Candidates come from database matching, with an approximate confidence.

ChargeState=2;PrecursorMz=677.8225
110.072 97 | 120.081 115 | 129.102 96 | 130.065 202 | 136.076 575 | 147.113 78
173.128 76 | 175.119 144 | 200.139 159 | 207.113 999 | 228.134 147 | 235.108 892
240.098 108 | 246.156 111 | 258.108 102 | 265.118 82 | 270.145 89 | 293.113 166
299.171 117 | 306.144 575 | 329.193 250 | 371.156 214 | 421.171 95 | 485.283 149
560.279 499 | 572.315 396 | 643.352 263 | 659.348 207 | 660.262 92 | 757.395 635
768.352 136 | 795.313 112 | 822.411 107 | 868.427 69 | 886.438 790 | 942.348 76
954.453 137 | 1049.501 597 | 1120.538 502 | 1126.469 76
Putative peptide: SFAYENASGVGPR
Est. probability: 0.99
Modified residues: none | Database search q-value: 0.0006 | Precursor neutral mass: 1353.630 Da | Order not fixed by the main ion series: S1-F2, G9-V10, G11-P12
Identified fragments:
120.08  immonium F
136.08  immonium Y
175.12  y1
207.11  a2
235.11  b2
265.12  int. YE-28
293.11  int. YE
306.14  b3
329.19  y3
485.28  y5
572.32  y6
643.35  y7
757.40  y8
868.43  y9-18
886.44  y9
1049.50  y10
1120.54  y11

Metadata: Taxon: Nicotiana benthamiana. Sample conditions: material: leaf; extract: streptavidin-enriched biotinylated proteins; treatment: biotin labelling; method: Q Exactive HF, top7; pooled peak list. Proteins were digested with trypsin. Peaks come from MaxQuant's processed lists, in which most multiply charged fragments are given as 1+.